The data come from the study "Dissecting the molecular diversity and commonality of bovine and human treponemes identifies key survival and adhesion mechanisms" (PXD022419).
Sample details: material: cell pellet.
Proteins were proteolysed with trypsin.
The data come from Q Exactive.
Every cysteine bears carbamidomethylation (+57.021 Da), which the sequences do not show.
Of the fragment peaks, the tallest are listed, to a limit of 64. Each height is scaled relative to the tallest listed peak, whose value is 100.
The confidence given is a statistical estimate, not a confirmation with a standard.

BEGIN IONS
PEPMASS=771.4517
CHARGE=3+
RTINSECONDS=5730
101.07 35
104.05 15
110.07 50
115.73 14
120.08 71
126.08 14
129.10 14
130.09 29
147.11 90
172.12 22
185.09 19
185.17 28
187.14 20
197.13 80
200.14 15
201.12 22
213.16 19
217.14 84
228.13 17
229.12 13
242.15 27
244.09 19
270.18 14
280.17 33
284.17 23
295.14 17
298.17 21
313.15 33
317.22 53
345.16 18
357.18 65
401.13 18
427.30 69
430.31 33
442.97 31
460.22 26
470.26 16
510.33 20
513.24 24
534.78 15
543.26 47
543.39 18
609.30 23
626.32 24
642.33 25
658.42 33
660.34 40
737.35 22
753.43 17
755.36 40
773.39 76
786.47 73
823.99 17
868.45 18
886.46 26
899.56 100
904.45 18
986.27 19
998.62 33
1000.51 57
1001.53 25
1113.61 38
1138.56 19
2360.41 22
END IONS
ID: MLPTNFTVPSILVIQDIIGIK (almost certain)
Modified residues: none
Molecular formula: C108H182N24O29S
Explained intensity: 48%
Source protein: Glycosyltransferase family 4 protein (FUT82_06625, A0A0B7GQV9)
Order not fixed by the main ion series: M1-V8, S10-L12, G19-I20
Peak assignments: 101.07 (immonium Q), 104.05 (immonium M), 120.08 (immonium F), 129.10 (y1-H2O), 130.09 (y1-NH3), 147.11 (y1), 217.14 (a2), 280.17 (internal TVP-H2O), 295.14 (internal PTN-H2O), 298.17 (internal TVP), 313.15 (internal PTN), 317.22 (y3), 357.18 (internal IQD), 430.31 (y4), 460.22 (internal PTNF), 510.33 (internal PSILV), 543.39 (y5), 658.42 (y6), 660.34 (internal PTNFTV), 786.47 (y7), 886.46 (b8-H2O), 899.56 (y8), 904.45 (b8), 998.62 (y9), 1001.53 (b9)
Further peaks fit a co-eluting peptide: QLLDDSTLVTLINIFIDNHK, 3+, precursor 771.42. Ions: 242.15 (b2), 470.26 (b4), 513.24 (y4), 626.32 (y5), 773.39 (y6), 1113.61 (y9)